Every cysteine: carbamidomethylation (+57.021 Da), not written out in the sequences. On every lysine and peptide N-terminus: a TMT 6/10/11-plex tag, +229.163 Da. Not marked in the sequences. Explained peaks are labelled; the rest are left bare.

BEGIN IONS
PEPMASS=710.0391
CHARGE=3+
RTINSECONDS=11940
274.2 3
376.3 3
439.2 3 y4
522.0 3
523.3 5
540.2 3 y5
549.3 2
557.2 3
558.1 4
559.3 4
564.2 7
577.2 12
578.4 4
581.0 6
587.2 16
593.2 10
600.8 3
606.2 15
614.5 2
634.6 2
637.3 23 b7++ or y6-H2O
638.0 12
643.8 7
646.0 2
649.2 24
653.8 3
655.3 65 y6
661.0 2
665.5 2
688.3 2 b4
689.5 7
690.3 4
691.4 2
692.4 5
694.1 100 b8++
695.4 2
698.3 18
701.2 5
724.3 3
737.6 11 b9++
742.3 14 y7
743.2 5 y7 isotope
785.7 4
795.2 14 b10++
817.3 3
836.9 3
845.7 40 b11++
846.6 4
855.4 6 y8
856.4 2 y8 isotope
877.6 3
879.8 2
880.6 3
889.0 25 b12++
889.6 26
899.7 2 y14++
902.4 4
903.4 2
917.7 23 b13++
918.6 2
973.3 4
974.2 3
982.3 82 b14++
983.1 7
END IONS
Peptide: TDLEKDIISDTSGEF
Probability correct: 0.99
Other contenders: none found
Molecular formula: C87[13C]8H152N18[15N]2O34 | Calculated monoisotopic mass: 2127.0989 Da | Precursor error: -1.6 ppm | Intensity explained: 61% | Bond coverage: 10 of 14 | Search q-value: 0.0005 | From protein: Annexin A2 (Anxa2, Q07936) | Residues: 153-167 | Precursor neutral mass: 2127.095 Da

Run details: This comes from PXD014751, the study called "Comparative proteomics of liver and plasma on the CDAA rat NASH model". This sample is of Rattus norvegicus origin. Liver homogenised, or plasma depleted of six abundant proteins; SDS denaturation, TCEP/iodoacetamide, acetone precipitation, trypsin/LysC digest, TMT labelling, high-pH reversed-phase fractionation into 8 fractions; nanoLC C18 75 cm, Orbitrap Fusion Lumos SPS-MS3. Digestion protease: trypsin. Acquisition: CID on Orbitrap Fusion Lumos. Expect fragment mass errors of up to 0.5 m/z.